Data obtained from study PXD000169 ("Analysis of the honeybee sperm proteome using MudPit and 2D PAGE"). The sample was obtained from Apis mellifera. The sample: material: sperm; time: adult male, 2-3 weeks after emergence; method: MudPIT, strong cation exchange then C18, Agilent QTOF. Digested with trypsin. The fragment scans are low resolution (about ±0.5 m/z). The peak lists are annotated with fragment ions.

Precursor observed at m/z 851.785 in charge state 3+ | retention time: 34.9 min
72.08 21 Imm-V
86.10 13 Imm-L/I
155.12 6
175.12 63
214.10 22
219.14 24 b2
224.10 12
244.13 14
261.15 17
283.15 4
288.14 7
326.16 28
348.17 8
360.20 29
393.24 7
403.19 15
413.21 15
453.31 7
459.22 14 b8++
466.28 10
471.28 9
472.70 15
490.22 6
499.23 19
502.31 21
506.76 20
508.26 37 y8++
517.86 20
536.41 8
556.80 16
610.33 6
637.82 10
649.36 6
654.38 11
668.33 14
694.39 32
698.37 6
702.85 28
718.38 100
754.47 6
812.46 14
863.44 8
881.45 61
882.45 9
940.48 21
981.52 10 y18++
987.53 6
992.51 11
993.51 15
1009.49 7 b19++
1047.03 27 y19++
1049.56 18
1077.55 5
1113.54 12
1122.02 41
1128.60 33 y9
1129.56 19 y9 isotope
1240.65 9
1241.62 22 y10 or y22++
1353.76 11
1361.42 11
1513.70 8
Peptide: AFQNMLIVPPGSGIIHQVNLEYL - 65%